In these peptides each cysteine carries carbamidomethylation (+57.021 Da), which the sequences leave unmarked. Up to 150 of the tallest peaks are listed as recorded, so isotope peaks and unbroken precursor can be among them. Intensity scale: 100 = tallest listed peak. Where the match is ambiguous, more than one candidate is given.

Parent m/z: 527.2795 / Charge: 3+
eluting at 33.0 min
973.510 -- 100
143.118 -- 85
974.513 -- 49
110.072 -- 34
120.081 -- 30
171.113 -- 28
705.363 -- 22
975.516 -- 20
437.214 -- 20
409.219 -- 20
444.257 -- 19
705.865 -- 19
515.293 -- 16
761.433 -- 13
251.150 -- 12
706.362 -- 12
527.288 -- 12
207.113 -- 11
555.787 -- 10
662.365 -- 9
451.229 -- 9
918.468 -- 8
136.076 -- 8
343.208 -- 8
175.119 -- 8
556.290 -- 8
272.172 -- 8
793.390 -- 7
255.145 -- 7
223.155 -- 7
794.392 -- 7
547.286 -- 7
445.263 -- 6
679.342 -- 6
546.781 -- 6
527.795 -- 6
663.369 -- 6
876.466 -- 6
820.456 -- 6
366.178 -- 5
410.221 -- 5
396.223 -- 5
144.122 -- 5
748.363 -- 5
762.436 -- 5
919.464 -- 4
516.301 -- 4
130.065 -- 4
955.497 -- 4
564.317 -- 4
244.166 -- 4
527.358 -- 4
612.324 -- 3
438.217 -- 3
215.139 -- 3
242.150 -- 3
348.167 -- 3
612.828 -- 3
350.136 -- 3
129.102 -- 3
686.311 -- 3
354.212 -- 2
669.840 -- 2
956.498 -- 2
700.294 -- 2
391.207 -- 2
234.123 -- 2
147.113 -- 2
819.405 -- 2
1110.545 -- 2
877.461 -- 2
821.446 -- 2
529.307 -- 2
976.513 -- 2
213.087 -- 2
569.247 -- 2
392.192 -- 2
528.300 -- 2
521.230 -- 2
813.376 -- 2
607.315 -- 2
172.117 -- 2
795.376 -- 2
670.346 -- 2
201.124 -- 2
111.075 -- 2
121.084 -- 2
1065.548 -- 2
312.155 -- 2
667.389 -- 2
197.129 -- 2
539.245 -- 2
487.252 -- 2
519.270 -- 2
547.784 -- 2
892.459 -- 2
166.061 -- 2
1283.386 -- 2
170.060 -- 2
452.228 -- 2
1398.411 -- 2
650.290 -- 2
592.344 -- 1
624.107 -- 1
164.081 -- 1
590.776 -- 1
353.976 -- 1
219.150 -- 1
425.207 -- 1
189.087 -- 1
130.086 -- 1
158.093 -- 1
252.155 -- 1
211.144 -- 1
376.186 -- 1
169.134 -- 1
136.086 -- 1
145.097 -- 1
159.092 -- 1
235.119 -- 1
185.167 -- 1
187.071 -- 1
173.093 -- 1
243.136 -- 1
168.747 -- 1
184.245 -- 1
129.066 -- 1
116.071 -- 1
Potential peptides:
1. GLADLHPDVFATAPR - 99%
Mods: none
Chemical formula: C71H110N20O21
Theoretical neutral mass: 1578.8154 Da
Error: +0.8 ppm
Protein: Large ribosomal subunit protein uL4m (MRPL4, Q9BYD3)
Neutral mass: 1578.817 Da
Identified fragments:
110.072,H immonium
111.075,H immonium isotope
120.081,F immonium
121.084,F immonium isotope
143.118,a2
144.122,a2 isotope
145.097,int. AT-CO
158.093,y1-NH3
171.113,b2
172.117,b2 isotope
173.093,int. AT
175.119,y1
187.071,int. AD
213.087,int. PD
223.155,int. LH-CO
235.119,int. HP
242.150,b3
251.150,int. LH
252.155,int. LH isotope
255.145,y2-NH3
272.172,y2
312.155,int. PDV
343.208,y3
366.178,int. DLH
437.214,int. ADLH
438.217,int. ADLH isotope
444.257,y4
445.263,y4 isotope
487.252,y9++
515.293,y5
516.301,y5 isotope
546.781,y10-H2O++
547.286,y10-H2O++ isotope
547.784,y10-H2O++ 2nd isotope
555.787,y10++
556.290,y10++ isotope
607.315,b6
612.324,y11++
612.828,y11++ isotope
662.365,y6
663.369,y6 isotope
669.840,y12++
670.346,y12++ isotope
705.363,y13++
705.865,y13++ isotope
706.362,y13++ 2nd isotope
761.433,y7
762.436,y7 isotope
819.405,b8
876.466,y8
918.468,b9
919.464,b9 isotope
955.497,y9-H2O
956.498,y9-H2O isotope
973.510,y9
974.513,y9 isotope
975.516,y9 2nd isotope
976.513,y9 3rd isotope
1065.548,b10

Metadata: The analysed material came from Homo sapiens. The sample: run type: fraction series; strain: Hep3B; material: cells; health: hepatocellular carcinoma; method: Q Exactive, data-dependent LC-MS/MS; fraction: fraction 9. Peptide fragmentation: HCD.